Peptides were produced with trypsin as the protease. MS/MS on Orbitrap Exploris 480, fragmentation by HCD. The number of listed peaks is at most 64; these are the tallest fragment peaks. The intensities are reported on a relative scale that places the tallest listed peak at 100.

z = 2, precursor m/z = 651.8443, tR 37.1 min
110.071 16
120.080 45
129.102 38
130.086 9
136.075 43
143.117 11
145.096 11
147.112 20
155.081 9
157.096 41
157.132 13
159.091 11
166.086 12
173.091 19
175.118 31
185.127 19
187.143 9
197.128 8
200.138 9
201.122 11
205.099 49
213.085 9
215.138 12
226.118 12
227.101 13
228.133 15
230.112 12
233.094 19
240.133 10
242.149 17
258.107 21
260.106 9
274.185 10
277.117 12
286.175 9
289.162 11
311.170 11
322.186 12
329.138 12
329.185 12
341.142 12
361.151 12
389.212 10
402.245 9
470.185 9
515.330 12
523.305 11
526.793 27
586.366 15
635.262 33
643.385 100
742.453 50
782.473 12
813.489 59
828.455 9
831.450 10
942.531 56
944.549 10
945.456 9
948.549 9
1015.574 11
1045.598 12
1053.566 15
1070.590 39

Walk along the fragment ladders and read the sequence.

At charge 2+, a precursor m/z of 651.8443 gives a neutral mass of 1301.674 Da.

Reading the y ions from the C-terminus, with water plus a proton (19.018) as the start:
y1 175.118: +156.100 = R
y2 289.162: +114.044 = N
y3 402.245: +113.083 = L/I
y4 515.330: +113.085 = L/I
y5 586.366: +71.036 = A
y6 643.385: +57.019 = G
y7 742.453: +99.068 = V
y8 813.489: +71.036 = A
y9 942.531: +129.042 = E
y10 1070.590: +128.059 = Q
Gap from the last y ion to MH+: 232.09 = possibly M + T

b series from the N-terminal end, starting value H+ (1.007):
b2 233.094: +232.087 = possibly M + T
b3 361.151: +128.057 = Q

Combined: {232.087}QEAVGALLNR. These steps give only the mass of each gap. Mass does not tell L from I, so L stands for either.

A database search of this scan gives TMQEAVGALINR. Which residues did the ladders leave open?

232.087: TM, 232.088 by calculation
Total: 1301.676 Da calculated, 1301.674 Da from the precursor.

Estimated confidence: 99%
Peak labels:
int VG-CO	129.102
int VG	157.096
int AL-CO	157.132
y1+	175.118
int AL	185.127
int IN-CO	200.138
a2+	205.099
int IN	228.133
int QE-CO	230.112
b2+	233.094
int GAL	242.149
int QE	258.107
int MQ	260.106
y2+	289.162
b3+	361.151
y3+	402.245
y4+	515.330
y10-H2O++	526.793
y5+	586.366
y6+	643.385
y7+	742.453
y8+	813.489
y9+	942.531
y10-NH3+	1053.566
y10+	1070.590
Probable co-eluting peptide: TAIAIDTIINQK, 2+, precursor 650.88. Ions: y1+ 147.112, b2+ 173.091, b3+ 286.175, y3+ 389.212, y7+ 831.450, y9+ 1015.574